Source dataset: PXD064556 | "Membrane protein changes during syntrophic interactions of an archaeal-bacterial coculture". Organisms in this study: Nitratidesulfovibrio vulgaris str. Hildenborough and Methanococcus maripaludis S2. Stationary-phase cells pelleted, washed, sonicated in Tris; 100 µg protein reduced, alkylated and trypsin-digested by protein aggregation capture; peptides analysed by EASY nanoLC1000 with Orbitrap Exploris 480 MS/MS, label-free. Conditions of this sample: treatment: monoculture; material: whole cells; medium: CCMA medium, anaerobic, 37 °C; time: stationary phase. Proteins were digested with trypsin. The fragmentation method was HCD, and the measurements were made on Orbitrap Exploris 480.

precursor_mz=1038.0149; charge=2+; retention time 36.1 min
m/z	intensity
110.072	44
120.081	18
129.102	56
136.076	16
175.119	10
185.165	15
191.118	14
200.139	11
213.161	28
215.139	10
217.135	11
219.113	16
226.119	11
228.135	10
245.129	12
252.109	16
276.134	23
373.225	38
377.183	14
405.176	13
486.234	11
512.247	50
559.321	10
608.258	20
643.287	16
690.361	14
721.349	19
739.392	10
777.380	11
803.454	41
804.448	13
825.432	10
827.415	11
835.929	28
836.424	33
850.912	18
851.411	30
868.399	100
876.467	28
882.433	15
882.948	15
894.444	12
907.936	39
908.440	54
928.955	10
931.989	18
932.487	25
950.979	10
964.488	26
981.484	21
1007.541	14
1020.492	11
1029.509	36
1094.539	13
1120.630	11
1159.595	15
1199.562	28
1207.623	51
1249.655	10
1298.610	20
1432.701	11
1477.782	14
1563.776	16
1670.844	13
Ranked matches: {"AFGEPFKVSMLPQMHNLE": 0.99}
Elemental formula: C94H143N23O26S2
Intensity explained: 71%
Backbone bonds with an ion: 12 of 17
Protein: Uracil phosphoribosyltransferase (upp, Q6LZE9)
Fragment assignments: 512.25 [y4], 643.29 [y5], 868.40 [y7], 981.48 [y8], 1199.56 [y10], 1298.61 [y11], 1670.84 [y14], 835.93 [y14^2], 928.96 [y16^2], 219.11 [b2], 276.13 [b3], 405.18 [b4], 777.38 [b7], 876.47 [b8], 1094.54 [b10], 1207.62 [b11], 1563.78 [b14], 850.91 [b15^2], 907.94 [b16^2], 964.49 [b17^2], 827.42 [y14-NH3^2], 191.12 [a2], 377.18 [a4], 1029.51 [precursor-NH3^2], 200.14 [int. NL-CO], 217.14 [int. PF-CO], 226.12 [int. PQ], 228.14 [int. NL], 245.13 [int. PF], 252.11 [int. HN], 373.23 [int. PFK], 559.32 [int. PFKVS], 608.26 [int. PQMHN], 690.36 [int. PFKVSM], 721.35 [int. PQMHNL], 110.07 [imm(H)], 120.08 [imm(F)], 836.42 [y14^2 isotope], 851.41 [b15^2 isotope], 908.44 [b16^2 isotope]